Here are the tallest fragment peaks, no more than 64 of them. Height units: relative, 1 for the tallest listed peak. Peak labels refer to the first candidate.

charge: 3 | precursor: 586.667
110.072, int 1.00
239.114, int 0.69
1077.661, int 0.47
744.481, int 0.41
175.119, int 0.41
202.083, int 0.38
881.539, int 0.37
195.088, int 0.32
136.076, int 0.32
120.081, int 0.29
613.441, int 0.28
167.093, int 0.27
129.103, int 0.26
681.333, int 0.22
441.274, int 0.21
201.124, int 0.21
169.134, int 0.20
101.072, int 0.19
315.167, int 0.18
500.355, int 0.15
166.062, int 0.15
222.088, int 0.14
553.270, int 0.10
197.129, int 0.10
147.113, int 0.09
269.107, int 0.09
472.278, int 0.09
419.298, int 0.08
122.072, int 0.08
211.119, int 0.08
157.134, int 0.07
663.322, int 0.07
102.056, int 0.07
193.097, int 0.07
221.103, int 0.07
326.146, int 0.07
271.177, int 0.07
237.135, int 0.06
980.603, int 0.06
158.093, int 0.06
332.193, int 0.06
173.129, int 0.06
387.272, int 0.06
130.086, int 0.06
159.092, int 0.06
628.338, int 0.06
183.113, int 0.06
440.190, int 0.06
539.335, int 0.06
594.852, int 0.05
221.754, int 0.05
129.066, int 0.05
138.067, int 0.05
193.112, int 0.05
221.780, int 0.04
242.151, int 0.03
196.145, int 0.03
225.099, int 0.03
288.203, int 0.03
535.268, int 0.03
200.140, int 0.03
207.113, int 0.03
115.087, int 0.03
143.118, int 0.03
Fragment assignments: 110.072 is immonium H; 239.114 is b2; 1077.661 is y9; 744.481 is y6; 175.119 is y1; 202.083 is int(SN); 881.539 is y7; 613.441 is y5; 681.333 is b6; 441.274 is y7++; 169.134 is int(PV-CO); 101.072 is immonium Q; 315.167 is int(SNL); 500.355 is y4; 553.270 is b5; 197.129 is int(PV); 269.107 is int(HM); 211.119 is a2; 663.322 is b6-H2O; 221.103 is b2-H2O; 326.146 is b3; 271.177 is y2-NH3; 237.135 is int(VH); 980.603 is y8; 158.093 is y1-NH3; 387.272 is y3; 440.190 is b4; 539.335 is y9++; 594.852 is y10-NH3++; 242.151 is int(LQ); 225.099 is int(HS); 288.203 is y2; 535.268 is b5-H2O
Suggested sequence: THSNLQPVHMILVLR (99%)
Modified residues: none; Molecular formula: C78H132N24O20S; Observed mass: 1756.979 Da; Order taken from the database: T1-H2

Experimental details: Sample organism: Homo sapiens. Sample conditions: material: colon tissue; method: LC-MS/MS, Q Exactive HF. The fragmentation method was HCD.